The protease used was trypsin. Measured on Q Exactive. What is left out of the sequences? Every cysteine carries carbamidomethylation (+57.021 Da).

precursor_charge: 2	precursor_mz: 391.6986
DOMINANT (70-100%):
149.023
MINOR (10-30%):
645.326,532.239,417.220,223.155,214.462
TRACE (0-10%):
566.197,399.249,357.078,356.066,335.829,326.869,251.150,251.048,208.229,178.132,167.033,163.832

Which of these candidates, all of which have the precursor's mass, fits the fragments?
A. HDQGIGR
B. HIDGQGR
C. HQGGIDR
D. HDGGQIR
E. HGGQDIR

Result: B, HIDGQGR. Match counts for b and y ions: 1 for A, 4 for B, 1 for C, 1 for D and 1 for E.

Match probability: 99%
Assignments:
- a2, 223.155
- b2, 251.150
- y4, 417.220
- y5, 532.239
- y6, 645.326